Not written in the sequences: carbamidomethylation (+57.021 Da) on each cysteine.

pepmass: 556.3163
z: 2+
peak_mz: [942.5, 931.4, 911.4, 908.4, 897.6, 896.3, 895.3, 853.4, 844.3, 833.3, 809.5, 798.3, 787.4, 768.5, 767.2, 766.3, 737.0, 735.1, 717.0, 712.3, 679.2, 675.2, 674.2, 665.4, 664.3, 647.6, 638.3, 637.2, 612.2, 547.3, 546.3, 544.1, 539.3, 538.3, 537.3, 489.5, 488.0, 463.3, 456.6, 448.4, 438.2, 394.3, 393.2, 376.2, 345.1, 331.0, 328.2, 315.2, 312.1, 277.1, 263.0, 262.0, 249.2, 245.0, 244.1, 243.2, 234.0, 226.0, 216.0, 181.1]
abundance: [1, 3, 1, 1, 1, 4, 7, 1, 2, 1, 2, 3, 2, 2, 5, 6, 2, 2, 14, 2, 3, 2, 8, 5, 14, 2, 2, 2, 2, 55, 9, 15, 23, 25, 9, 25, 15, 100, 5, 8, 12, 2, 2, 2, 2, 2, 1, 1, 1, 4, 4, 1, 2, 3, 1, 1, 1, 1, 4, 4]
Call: GEVR[Label:13C(6)]PELGSR[Label:13C(6)]
ID confidence: high
Modifications: a heavy SILAC label on R4 and a heavy SILAC label on R10 | Formula: C33[13C]12H78N16O16 | Monoisotopic mass: 1110.6184 Da | Precursor mass error: -0.3 ppm | Share of listed intensity explained: 47% | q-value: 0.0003 | From protein: Multifunctional protein CAD (CAD, P27708) | Residues: 1658-1667 | Organism: Homo sapiens | Precursor neutral mass: 1110.618 Da | Residues the ladder does not order: G1-E2, V3-R4, P5-E6, G8-S9
Annotated peaks: 463.3 = y8^2+ | 547.3 = prec-H2O^2+ | 664.3 = y6 | 438.2 = y4 | 674.2 = b6 | 665.4 = y6 13C | 181.1 = y1 | 931.4 = b9 | 787.4 = b7 | 675.2 = b6 13C | 809.5 = y7-NH3

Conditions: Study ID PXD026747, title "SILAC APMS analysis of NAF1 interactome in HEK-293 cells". The sample material stems from Homo sapiens. The enzyme used for digestion was trypsin. Data acquired on LTQ Orbitrap Elite. Fragment m/z values are accurate only to about 0.5.